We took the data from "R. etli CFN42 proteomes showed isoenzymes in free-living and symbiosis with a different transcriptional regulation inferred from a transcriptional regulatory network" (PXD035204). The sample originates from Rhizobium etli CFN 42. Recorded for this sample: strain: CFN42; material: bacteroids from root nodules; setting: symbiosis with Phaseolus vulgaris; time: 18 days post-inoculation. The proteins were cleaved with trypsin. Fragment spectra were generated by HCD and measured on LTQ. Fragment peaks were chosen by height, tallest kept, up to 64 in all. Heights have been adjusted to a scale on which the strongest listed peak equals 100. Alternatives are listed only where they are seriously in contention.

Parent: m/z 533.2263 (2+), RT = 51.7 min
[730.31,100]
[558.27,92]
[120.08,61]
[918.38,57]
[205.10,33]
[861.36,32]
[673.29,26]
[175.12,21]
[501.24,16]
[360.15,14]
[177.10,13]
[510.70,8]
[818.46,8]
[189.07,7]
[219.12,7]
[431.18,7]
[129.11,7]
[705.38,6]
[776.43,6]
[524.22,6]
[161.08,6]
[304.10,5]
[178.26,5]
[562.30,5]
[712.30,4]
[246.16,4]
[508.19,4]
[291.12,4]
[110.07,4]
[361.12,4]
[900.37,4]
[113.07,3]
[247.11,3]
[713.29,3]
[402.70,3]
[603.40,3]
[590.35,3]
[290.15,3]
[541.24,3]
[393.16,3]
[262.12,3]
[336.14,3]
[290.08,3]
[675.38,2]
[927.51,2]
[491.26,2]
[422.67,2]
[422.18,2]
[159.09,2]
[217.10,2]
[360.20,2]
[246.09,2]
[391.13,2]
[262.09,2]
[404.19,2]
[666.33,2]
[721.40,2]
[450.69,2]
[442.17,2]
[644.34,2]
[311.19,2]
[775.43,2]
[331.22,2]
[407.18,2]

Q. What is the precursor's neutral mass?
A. 1064.438 Da = 2 × (m/z − 1.00728).

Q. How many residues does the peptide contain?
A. 10 amino acid residues.

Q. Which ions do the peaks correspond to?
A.
175.12,y1
290.15,y2
404.19,y3
501.24,y4
558.27,y5
673.29,y6
730.31,y7
861.36,y8
431.18,y8^2
918.38,y9
205.10,b2
336.14,b3
393.16,b4
508.19,b5
541.24,y5-17
712.30,y7-18
713.29,y7-17
422.18,y8-18^2
422.67,y8-17^2
900.37,y9-18
450.69,y9-18^2
177.10,a2
524.22,precursor-18^2
161.08,internal-GM-28
189.07,internal-GM
246.09,internal-GMG
304.10,internal-MGD
361.12,internal-GMGD
120.08,Imm-F

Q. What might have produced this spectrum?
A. FGMGDGPNDR 99%

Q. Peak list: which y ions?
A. y1, y2, y3, y4, y5, y6, y7, y8 and y9.

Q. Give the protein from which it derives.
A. Oxidoreductase protein (mocA, Q2K6N8), residues 90 to 99.

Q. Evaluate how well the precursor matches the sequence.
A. By calculation the m/z is 533.2245, which means an error of +3.3 ppm.